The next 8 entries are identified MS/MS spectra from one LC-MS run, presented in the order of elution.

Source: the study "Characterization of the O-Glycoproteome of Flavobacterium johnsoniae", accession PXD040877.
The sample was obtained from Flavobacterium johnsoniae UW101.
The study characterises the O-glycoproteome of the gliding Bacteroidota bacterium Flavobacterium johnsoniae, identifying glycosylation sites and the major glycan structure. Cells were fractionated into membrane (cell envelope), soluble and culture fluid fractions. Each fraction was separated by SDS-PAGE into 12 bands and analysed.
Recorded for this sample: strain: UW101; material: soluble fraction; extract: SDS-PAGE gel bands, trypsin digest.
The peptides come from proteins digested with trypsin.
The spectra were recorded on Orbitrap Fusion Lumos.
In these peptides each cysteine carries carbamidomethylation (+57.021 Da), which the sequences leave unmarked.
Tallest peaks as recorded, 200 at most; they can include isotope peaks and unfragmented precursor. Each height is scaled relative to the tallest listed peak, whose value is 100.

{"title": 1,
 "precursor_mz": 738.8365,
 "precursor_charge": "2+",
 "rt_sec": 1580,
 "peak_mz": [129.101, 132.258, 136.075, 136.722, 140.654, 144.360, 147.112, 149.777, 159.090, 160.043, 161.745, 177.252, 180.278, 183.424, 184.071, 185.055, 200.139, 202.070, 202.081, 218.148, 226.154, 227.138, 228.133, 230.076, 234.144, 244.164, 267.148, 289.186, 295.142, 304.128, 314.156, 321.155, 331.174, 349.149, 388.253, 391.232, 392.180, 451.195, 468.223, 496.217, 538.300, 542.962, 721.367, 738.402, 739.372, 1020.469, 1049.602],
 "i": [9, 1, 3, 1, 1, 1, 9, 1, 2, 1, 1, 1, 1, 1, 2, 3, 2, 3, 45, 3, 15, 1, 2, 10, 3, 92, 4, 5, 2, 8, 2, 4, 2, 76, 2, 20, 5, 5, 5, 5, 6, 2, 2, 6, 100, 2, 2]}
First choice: DNLNNDAM(+15.99)NAVAAK
Estimated confidence: highly likely, 90%
Modified residues: oxidation on M8
Matched intensity: 18%
Bonds covered: 6 of 13
From protein: Short-chain dehydrogenase/reductase SDR (Fjoh_0075, A5FNW1)
Neutral mass: 1475.658 Da
Peak annotations:
y1	147.11
y2	218.15
y3	289.19
y4	388.25
y10	1020.47
b2	230.08
y1-H2O	129.10
y2-H2O	200.14
a2	202.08

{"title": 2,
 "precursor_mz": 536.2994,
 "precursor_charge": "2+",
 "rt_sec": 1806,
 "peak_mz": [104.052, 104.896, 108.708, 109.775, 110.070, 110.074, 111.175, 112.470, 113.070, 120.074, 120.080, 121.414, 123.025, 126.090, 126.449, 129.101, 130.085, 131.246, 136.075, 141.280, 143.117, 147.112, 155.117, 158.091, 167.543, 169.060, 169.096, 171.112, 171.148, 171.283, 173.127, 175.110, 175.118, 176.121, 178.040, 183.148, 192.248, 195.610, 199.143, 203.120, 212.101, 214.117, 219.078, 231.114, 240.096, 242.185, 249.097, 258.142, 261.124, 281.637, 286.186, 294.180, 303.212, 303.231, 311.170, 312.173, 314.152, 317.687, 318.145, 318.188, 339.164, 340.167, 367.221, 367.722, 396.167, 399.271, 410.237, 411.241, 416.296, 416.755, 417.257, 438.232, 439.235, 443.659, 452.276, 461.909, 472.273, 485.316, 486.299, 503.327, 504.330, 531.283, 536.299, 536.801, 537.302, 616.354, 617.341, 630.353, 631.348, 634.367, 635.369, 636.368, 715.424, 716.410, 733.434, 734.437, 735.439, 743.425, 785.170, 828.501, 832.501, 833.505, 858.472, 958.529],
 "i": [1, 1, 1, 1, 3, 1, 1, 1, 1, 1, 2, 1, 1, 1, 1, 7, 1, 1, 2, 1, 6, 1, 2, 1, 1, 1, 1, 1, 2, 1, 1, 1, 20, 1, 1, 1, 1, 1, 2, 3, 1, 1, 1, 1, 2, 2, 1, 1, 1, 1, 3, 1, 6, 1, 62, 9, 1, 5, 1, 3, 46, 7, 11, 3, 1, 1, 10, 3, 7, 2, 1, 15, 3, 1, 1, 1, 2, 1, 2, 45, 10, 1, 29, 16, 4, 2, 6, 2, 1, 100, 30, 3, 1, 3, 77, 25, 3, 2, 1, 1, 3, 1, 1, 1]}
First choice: (-17.03)-QGAVVMSLKR
Estimated confidence: almost certain, 99%
Modified residues: cyclisation to pyroglutamate on the N-terminus
Matched intensity: 92%
Bonds covered: 8 of 9
From protein: Aspartate kinase (Fjoh_1216, A5FKM7)
Neutral mass: 1070.584 Da
Peak annotations:
y1	175.12
y2	303.21
y3	416.30
y4	503.33
y5	634.37
y5++	317.69
y6	733.43
y6++	367.22
y7	832.50
y7++	416.76
y8++	452.28
b2	169.06
b3	240.10
b4	339.16
b5	438.23
y1-NH3	158.09
y2-NH3	286.19
y3-NH3	399.27
y4-H2O	485.32
y4-NH3	486.30
y5-H2O	616.35
y5-NH3	617.34
y6-H2O	715.42
y6-NH3	716.41
y9-NH3++	472.27
a3	212.10
a4	311.17
a5	410.24
precursor++	536.30
int AV-CO	143.12
int AV	171.11
int VV-CO	171.15
int VV	199.14
int VM-CO	203.12
int MS	219.08
int VM	231.11
int LK	242.19
int VMS	318.15
imm M	104.05
y1 iso1	176.12
a4 iso1	312.17
y5++ iso1	318.19
b4 iso1	340.17
y6++ iso1	367.72
a5 iso1	411.24
y7++ iso1	417.26
b5 iso1	439.24
y4 iso1	504.33
precursor++ iso1	536.80
precursor++ iso2	537.30
y5 iso1	635.37
y5 iso2	636.37
y6 iso1	734.44
y6 iso2	735.44
y7 iso1	833.51

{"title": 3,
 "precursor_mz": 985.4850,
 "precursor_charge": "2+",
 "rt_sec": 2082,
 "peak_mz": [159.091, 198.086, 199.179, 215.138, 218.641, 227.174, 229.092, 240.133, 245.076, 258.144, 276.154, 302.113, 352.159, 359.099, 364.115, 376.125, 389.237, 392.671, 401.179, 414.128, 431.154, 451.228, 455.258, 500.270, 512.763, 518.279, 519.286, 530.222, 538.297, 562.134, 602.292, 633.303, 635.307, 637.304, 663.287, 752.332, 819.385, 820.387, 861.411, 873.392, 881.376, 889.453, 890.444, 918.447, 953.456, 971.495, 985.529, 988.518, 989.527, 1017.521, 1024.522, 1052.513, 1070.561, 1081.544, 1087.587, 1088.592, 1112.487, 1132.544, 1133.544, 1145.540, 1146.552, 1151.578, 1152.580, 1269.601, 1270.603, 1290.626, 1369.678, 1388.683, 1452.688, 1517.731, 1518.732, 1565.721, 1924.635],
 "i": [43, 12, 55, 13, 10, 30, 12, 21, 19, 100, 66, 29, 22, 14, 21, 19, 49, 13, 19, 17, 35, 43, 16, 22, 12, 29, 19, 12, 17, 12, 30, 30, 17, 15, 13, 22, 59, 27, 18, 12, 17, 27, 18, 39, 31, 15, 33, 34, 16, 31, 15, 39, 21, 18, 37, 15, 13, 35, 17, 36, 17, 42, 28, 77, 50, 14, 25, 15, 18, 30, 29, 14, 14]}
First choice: LLNNM(+15.99)VHDVVWDEIEK
Estimated confidence: almost certain, 99%
Modified residues: oxidation on M5
Matched intensity: 73%
Bonds covered: 12 of 15
From protein: Ppx/GppA phosphatase (Fjoh_4534, A5FB83)
Neutral mass: 1968.955 Da
Peak annotations:
y2	276.15
y3	389.24
y4	518.28
y5	633.30
y6	819.39
y7	918.45
y8	1017.52
y9	1132.54
y10	1269.60
y10++	635.31
b2	227.17
b4	455.26
b5	602.29
b9	1052.51
b10	1151.58
b12	1452.69
y2-H2O	258.14
y4-H2O	500.27
b5-CH4SO	538.30
b8-CH4SO	889.45
b9-CH4SO	988.52
b10-CH4SO	1087.59
b12-CH4SO	1388.68
b13-CH4SO	1517.73
a2	199.18
a9	1024.52
int NN	229.09
int DE	245.08
int WD	302.11
int VHD	352.16
int NNM(+15.99)	376.13
int VWD	401.18
int WDE	431.15
int VHDV	451.23
int VWDE	530.22
imm W	159.09
y4 iso1	519.29
y6 iso1	820.39
b9-CH4SO iso1	989.53
b10-CH4SO iso1	1088.59
y9 iso1	1133.54
b10 iso1	1152.58
y10 iso1	1270.60
b13-CH4SO iso1	1518.73

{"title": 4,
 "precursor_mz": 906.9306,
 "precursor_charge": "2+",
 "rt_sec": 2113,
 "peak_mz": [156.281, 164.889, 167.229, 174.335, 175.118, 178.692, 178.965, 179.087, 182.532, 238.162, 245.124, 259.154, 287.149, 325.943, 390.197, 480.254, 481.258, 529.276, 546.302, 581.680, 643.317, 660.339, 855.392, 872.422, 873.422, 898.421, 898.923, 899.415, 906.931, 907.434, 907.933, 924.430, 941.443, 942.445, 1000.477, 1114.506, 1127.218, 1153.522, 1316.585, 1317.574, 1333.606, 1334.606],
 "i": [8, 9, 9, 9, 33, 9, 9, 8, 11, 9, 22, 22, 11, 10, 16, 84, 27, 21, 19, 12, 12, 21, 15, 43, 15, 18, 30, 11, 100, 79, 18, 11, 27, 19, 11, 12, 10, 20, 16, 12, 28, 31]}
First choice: RFLENPDQFADAFSR
Estimated confidence: highly likely, 90%
Modified residues: none
Matched intensity: 78%
Bonds covered: 6 of 14
From protein: Catalase-peroxidase (katG, A5FD11)
Neutral mass: 1811.847 Da
Peak annotations:
y1	175.12
y4	480.25
y8	941.44
y10	1153.52
b4	546.30
b5	660.34
b7	872.42
b8	1000.48
b11	1333.61
y2-NH3	245.12
b2-NH3	287.15
b4-NH3	529.28
b5-NH3	643.32
b7-NH3	855.39
b11-NH3	1316.59
precursor-NH3++	898.42
precursor++	906.93
y4 iso1	481.26
b7 iso1	873.42
precursor-NH3++ iso1	898.92
precursor++ iso1	907.43
precursor++ iso2	907.93
y8 iso1	942.45
b11 iso1	1334.61

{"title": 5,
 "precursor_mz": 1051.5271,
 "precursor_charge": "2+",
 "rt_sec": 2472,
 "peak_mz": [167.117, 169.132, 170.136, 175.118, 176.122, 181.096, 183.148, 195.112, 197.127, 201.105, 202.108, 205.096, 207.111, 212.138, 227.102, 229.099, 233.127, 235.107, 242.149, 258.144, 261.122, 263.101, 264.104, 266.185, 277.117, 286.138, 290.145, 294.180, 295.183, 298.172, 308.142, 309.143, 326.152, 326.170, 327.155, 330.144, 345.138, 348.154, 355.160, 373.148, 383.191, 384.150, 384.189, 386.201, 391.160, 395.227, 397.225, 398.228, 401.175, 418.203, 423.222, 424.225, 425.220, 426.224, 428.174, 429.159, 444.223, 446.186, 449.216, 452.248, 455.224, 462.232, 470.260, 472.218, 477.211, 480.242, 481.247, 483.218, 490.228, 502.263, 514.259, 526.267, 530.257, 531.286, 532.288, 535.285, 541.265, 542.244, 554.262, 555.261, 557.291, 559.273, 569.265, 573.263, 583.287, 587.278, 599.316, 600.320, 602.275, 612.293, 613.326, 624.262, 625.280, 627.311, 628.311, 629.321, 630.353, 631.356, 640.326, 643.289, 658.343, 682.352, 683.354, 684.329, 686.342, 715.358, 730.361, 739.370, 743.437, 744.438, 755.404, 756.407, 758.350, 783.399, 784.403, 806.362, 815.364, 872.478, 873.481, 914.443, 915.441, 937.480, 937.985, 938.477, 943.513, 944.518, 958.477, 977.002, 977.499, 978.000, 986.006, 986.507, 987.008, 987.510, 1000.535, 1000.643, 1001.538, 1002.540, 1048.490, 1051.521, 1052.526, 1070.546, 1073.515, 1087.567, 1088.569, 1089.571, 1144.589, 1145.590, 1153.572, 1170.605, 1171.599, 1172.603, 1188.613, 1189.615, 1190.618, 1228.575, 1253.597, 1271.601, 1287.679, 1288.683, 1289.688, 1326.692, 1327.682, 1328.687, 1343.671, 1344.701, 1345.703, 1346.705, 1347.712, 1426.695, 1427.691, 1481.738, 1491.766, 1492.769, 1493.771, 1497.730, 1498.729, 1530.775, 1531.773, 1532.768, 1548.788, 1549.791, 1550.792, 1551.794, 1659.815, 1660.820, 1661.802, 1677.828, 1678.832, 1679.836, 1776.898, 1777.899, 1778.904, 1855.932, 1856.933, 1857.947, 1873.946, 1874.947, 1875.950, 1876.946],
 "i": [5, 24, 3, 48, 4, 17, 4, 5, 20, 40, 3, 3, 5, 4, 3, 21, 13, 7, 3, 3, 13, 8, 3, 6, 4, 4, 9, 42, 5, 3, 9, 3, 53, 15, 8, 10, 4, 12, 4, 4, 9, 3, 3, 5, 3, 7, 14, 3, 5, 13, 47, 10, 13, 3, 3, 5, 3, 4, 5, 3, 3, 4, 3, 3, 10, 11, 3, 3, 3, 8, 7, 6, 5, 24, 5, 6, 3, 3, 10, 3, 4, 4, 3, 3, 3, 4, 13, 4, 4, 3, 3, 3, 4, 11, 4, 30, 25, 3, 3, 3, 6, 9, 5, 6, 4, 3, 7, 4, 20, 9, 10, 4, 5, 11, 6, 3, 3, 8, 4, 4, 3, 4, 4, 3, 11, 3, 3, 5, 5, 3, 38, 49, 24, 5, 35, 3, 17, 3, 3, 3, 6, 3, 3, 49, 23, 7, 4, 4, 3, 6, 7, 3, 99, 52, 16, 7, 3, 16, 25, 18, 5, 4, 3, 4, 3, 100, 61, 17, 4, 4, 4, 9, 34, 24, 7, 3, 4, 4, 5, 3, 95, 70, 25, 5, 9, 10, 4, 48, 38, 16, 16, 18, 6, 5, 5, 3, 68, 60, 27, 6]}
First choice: MPPVEGFGVTSGAEIVLQDR
Estimated confidence: almost certain, 99%
Modified residues: none
Matched intensity: 81%
Bonds covered: 19 of 19
From protein: Transporter, hydrophobe/amphiphile efflux-1 (HAE1) family (Fjoh_3227, A5FEW6)
Neutral mass: 2101.040 Da
Peak annotations:
y1	175.12
y2	290.15
y3	418.20
y4	531.29
y5	630.35
y6	743.44
y7	872.48
y8	943.51
y9	1000.54
y10	1087.57
y11	1188.61
y12	1287.68
y13	1344.70
y14	1491.77
y15	1548.79
y16	1677.83
y17	1776.90
y18	1873.95
y18++	937.48
y19++	986.01
b2	229.10
b3	326.15
b4	425.22
b5	554.26
b7	758.35
b8	815.36
b9	914.44
y3-NH3	401.18
y4-NH3	514.26
y5-NH3	613.33
y10-NH3	1070.55
y10-H2O++	535.29
y11-H2O	1170.61
y11-NH3	1171.60
y13-H2O	1326.69
y15-H2O	1530.78
y15-NH3	1531.77
y16-H2O	1659.82
y18-H2O	1855.93
y19-H2O++	977.00
b3-H2O	308.14
a2	201.11
a4	397.23
a5	526.27
precursor++	1051.52
int PP-CO	167.12
int PV-CO	169.13
int PP	195.11
int PV	197.13
int GF	205.10
int LQ	242.15
int GVT	258.14
int VEG	286.14
int PPV	294.18
int PVE	326.17
int SGAE	345.14
int PVEG	383.19
int EGFG	391.16
int PPVE	423.22
int PPVEG	480.24
int PVEGF	530.26
int PVEGFG	587.28
int PPVEGF	627.31
int PV-CO iso1	170.14
y1 iso1	176.12
a2 iso1	202.11
int PPV iso1	295.18
b3-H2O iso1	309.14
b3 iso1	327.16
a4 iso1	398.23
int PPVE iso1	424.23
b4 iso1	426.22
int PPVEG iso1	481.25
y4 iso1	532.29
b5 iso1	555.26
int PPVEGF iso1	628.31
y5 iso1	631.36
y6 iso1	744.44
y7 iso1	873.48
b9 iso1	915.44
y18++ iso1	937.99
y8 iso1	944.52
y19-H2O++ iso1	977.50
y19-H2O++ iso2	978.00
y19++ iso1	986.51
y19++ iso2	987.01
y19++ iso3	987.51
y9 iso1	1001.54
y9 iso2	1002.54
y10 iso1	1088.57
y10 iso2	1089.57
y11-NH3 iso1	1172.60
y11 iso1	1189.62
y11 iso2	1190.62
y12 iso1	1288.68
y12 iso2	1289.69
y13 iso1	1345.70
y13 iso2	1346.71
y13 iso3	1347.71
y14 iso1	1492.77
y14 iso2	1493.77
y15-NH3 iso1	1532.77
y15 iso1	1549.79
y15 iso2	1550.79
y15 iso3	1551.79
y16-H2O iso1	1660.82
y16 iso1	1678.83
y16 iso2	1679.84
y17 iso1	1777.90
y17 iso2	1778.90
y18-H2O iso1	1856.93
y18-H2O iso2	1857.95
y18 iso1	1874.95
y18 iso2	1875.95
y18 iso3	1876.95

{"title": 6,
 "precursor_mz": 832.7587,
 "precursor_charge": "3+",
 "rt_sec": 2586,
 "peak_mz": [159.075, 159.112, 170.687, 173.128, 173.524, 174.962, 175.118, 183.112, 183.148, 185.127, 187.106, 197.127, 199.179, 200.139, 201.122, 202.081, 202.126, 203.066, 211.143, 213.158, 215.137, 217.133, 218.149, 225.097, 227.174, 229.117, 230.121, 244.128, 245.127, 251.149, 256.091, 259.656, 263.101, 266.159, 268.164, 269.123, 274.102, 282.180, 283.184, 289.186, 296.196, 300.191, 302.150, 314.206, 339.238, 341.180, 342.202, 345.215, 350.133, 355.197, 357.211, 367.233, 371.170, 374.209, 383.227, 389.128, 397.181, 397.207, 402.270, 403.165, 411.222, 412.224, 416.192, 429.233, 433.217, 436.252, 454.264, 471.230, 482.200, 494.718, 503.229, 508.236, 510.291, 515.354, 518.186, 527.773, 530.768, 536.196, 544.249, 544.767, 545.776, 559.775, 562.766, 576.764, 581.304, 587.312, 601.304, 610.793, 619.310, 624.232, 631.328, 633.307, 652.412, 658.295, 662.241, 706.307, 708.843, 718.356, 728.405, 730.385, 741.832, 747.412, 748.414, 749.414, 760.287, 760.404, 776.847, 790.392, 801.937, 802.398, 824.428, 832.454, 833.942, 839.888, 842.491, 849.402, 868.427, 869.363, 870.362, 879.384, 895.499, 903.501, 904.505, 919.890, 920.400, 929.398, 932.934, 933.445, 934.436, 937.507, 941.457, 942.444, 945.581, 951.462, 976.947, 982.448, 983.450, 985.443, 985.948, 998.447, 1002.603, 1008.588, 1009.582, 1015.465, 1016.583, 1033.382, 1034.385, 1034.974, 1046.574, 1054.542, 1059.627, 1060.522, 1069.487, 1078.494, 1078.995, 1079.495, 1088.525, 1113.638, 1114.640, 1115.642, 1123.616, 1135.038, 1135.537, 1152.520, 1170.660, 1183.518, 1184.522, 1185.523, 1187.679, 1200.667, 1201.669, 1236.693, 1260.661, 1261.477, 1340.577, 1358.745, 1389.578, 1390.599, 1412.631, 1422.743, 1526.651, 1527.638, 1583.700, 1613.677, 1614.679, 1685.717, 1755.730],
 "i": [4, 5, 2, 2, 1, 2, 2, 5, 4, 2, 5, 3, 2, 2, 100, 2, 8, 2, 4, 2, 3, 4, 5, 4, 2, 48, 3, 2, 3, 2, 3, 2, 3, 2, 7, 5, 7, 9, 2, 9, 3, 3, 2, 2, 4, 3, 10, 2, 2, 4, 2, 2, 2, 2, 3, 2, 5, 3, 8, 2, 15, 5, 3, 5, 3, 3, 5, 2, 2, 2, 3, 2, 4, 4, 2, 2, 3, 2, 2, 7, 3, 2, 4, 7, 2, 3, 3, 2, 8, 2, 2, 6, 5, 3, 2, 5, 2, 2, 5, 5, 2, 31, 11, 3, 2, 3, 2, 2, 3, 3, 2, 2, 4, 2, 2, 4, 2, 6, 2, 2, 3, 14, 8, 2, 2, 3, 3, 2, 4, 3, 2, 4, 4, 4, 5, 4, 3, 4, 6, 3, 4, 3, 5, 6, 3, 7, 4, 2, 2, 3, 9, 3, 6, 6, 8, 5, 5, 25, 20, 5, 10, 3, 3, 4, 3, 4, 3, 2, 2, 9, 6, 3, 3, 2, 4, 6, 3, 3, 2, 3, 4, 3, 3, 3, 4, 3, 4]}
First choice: AKEDDFYLSNISPLGVPFNTLR
Estimated confidence: highly likely, 90%
Modified residues: none
Matched intensity: 21%
Bonds covered: 12 of 21
From protein: Uncharacterized protein (Fjoh_0504, A5FMM2)
Neutral mass: 2495.254 Da
Peak annotations:
y1	175.12
y6	747.41
y6++	374.21
y8	903.50
y9	1016.58
y10	1113.64
y11	1200.67
b2	200.14
b6	706.31
b7	869.36
b8	982.45
b9	1069.49
b10	1183.52
y6-NH3	730.39
b2-NH3	183.11
y6 iso1	748.41
y6 iso2	749.41
b7 iso1	870.36
y8 iso1	904.51
b8 iso1	983.45
y10 iso1	1114.64
y10 iso2	1115.64
b10 iso1	1184.52
b10 iso2	1185.52
y11 iso1	1201.67

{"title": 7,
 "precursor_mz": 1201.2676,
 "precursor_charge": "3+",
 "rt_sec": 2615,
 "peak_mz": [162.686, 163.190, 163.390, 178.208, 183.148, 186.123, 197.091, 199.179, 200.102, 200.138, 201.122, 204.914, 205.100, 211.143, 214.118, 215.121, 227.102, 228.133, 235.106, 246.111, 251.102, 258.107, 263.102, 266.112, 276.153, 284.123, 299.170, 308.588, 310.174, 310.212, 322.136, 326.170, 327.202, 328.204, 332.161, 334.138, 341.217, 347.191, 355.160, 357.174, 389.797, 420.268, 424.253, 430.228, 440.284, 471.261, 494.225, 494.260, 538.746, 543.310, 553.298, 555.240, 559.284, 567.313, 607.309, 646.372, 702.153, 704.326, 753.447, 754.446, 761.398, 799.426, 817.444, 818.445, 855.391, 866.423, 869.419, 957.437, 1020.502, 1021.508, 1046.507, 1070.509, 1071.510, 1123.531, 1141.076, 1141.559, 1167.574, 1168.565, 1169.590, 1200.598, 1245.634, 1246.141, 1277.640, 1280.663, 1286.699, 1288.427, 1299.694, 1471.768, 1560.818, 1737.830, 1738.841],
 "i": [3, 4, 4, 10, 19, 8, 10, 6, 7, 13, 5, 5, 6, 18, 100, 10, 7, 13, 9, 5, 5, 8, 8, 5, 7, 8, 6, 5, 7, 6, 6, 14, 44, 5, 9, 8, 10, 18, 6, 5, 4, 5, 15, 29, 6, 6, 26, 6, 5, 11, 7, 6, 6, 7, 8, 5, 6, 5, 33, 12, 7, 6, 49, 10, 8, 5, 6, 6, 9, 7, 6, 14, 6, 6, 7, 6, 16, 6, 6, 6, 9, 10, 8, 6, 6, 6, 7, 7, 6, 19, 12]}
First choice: VNILTSYAADPIVGAETNTHFIVENDPLIM(+15.99)AEK
Estimated confidence: highly likely, 90%
Modified residues: oxidation on M30
Matched intensity: 56%
Bonds covered: 10 of 32
From protein: Alpha-glycosyltransferase-like protein Glycosyltransferase family 4 (Fjoh_0338, A5FN53)
Neutral mass: 3600.781 Da
Peak annotations:
y2	276.15
y3	347.19
y4	494.23
y5	607.31
y7	817.44
y9	1046.51
y23++	1277.64
b2	214.12
b3	327.20
b4	440.28
y4-CH4SO	430.23
y5-CH4SO	543.31
y7-CH4SO	753.45
y7-H2O	799.43
y23-CH4SO++	1245.63
b2-NH3	197.09
b3-NH3	310.17
a2	186.12
int VGA	228.13
int AAD	258.11
int ADP	284.12
int PIV	310.21
int SYA	322.14
int DPI	326.17
int IM(+15.99)A	332.16
int NIL	341.22
int AADP	355.16
int VGAE	357.17
int PLIM(+15.99)	471.26
int PIVGAE	567.31
b2 iso1	215.12
b3 iso1	328.20
y7-CH4SO iso1	754.45
y7 iso1	818.45
y23-CH4SO++ iso1	1246.14

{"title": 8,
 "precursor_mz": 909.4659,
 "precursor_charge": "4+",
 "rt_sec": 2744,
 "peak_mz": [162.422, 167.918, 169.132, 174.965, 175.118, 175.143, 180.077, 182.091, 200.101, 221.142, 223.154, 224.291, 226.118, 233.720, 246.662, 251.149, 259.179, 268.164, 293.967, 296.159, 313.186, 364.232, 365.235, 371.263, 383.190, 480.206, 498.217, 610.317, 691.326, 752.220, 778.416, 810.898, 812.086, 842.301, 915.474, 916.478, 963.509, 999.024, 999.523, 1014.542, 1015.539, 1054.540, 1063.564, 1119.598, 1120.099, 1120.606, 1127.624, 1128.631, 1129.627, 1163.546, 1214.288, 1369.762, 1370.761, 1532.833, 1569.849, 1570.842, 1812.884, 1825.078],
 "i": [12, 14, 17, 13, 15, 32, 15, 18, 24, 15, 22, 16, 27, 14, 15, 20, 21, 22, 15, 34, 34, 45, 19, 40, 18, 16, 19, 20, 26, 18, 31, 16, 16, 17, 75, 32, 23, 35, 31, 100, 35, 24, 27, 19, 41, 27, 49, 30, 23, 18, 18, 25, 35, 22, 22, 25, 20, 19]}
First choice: QALSDIADNQNNLLQAINEAENKIVHQSFLQR
Estimated confidence: highly likely, 90%
Modified residues: none
Matched intensity: 58%
Bonds covered: 12 of 31
From protein: Transcriptional regulator, MarR family (Fjoh_4032, A5FCN1)
Neutral mass: 3633.834 Da
Peak annotations:
y1	175.12
y6	778.42
y7	915.47
y8	1014.54
y9	1127.62
y11	1369.76
y13	1569.85
y16++	963.51
y17++	999.02
y19++	1119.60
b2	200.10
b3	313.19
y18-NH3++	1054.54
b2-H2O	182.09
b3-NH3	296.16
b4-NH3	383.19
b5-NH3	498.22
b6-H2O	610.32
y7 iso1	916.48
y17++ iso1	999.52
y8 iso1	1015.54
y19++ iso1	1120.10
y19++ iso2	1120.61
y9 iso1	1128.63
y9 iso2	1129.63
y11 iso1	1370.76
y13 iso1	1570.84